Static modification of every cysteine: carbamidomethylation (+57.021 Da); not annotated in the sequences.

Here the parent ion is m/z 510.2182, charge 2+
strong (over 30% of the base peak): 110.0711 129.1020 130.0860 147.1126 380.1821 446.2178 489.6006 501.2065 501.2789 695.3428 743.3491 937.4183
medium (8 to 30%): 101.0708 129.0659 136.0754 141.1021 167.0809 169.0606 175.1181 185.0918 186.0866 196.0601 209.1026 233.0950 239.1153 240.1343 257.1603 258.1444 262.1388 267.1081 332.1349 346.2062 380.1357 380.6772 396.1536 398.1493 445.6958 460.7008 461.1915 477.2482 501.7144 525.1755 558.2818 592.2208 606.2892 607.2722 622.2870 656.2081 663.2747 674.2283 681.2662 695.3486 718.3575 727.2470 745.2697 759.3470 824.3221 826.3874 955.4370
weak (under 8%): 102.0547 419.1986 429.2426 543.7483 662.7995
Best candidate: EM[Oxidation]HEMAQK
Certainty: 55%
Not ruled out: EMHEM[Oxidation]AQK (prob. 40%)
Too few site-determining ions to place the modification firmly.
Observed mass: 1018.422 Da
Ions assigned (first sequence): 101.0708 [Q immonium], 102.0547 [a1], 110.0711 [H immonium], 129.1020 [y1-18], 130.0860 [y1-17], 147.1126 [y1], 257.1603 [y2-18], 258.1444 [y2-17], 346.2062 [y3], 380.1357 [internal HEM-18], 398.1493 [internal HEM], 445.6958 [y7^2+], 477.2482 [y4], 501.2065 [precursor-18^2+], 525.1755 [b4-18], 606.2892 [y5], 674.2283 [b5], 681.2662 [b6-64], 727.2470 [b6-18], 743.3491 [y6], 745.2697 [b6], 826.3874 [y7-64]

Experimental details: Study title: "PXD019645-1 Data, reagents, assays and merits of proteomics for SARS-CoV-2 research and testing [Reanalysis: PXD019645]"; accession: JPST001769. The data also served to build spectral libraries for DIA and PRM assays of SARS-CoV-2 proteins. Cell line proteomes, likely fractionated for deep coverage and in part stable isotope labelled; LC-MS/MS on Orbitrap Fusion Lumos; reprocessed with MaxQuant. Digestion: trypsin. Spectra from Orbitrap Fusion Lumos.